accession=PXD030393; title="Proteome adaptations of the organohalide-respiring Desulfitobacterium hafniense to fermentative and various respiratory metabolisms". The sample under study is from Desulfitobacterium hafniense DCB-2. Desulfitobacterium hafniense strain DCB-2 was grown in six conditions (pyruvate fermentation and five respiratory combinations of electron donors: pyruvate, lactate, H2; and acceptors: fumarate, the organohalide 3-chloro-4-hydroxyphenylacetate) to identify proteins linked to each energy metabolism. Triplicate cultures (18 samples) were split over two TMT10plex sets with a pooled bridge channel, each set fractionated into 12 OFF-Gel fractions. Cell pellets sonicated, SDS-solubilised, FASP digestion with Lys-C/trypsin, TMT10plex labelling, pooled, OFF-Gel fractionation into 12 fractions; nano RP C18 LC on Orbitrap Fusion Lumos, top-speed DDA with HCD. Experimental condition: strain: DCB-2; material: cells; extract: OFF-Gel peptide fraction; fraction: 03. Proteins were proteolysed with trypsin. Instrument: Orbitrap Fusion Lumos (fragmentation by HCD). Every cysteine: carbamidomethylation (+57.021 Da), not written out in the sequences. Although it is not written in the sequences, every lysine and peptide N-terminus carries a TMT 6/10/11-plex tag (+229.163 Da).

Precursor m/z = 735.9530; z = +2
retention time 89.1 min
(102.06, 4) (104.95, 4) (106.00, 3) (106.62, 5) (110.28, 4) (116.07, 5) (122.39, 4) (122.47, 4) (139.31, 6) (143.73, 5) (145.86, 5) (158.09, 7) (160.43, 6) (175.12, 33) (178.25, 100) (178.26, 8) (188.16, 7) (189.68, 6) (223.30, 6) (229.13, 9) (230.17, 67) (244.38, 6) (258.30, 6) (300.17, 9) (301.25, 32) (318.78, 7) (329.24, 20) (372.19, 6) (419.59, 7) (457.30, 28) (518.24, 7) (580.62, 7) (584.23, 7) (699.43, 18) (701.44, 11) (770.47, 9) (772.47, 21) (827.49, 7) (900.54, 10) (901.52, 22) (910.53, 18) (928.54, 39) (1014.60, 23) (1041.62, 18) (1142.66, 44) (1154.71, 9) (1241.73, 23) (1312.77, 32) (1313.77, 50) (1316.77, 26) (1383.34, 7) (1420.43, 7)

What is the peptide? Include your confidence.
VQIEAGTIIAAR
Estimated confidence: 0.99

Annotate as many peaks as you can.
imm. E = 102.06, y1-NH3 = 158.09, y1 = 175.12, y2-NH3 = 229.13, cleaved tag = 230.17, y3-NH3 = 300.17, a1 = 301.25, b1 = 329.24, b2 = 457.30, b4 = 699.43, y7 = 701.44, b5 = 770.47, y8 = 772.47, b6 = 827.49, a7 = 900.54, y9 = 901.52, b7-H2O = 910.53, b7 = 928.54, y10 = 1014.60, b8 = 1041.62, y11 = 1142.66, b9 = 1154.71

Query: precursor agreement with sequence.
Referenced to the computed m/z of 735.9457, the error is +9.9 ppm.

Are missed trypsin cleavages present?
There are none.